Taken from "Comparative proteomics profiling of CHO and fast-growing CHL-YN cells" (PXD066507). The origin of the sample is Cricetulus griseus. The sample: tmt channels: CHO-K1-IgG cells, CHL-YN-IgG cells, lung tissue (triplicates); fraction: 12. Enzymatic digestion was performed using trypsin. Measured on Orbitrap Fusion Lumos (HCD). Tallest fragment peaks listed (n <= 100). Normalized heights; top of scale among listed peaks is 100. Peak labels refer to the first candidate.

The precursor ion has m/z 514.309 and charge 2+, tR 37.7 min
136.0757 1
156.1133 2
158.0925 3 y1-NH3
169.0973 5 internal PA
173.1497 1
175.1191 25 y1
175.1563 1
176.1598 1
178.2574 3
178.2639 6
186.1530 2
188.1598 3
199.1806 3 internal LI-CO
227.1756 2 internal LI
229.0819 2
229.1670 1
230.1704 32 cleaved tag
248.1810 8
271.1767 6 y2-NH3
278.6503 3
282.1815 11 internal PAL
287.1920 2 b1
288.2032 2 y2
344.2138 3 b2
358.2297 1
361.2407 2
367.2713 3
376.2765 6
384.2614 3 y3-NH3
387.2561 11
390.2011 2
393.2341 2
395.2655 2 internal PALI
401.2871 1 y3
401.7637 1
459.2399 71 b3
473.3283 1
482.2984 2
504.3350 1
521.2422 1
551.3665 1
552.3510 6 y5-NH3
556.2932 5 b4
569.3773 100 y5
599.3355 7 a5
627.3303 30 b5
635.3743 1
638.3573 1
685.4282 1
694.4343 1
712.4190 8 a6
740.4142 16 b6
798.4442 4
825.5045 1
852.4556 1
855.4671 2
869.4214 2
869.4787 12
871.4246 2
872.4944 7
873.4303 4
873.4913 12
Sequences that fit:
1) [+229.1629]-GGDPALIR (almost certain)
Mods: a TMT 6/10/11-plex tag on the N-terminus; Chemical formula: C42[13C]4H79N12[15N]O13; Calculated mass: 1026.6025 Da; Matched intensity: 74%; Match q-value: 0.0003; Protein match: Serine--tRNA ligase, cytoplasmic (SARS1, P26636); Location: 13-20; Precursor neutral mass: 1026.603 Da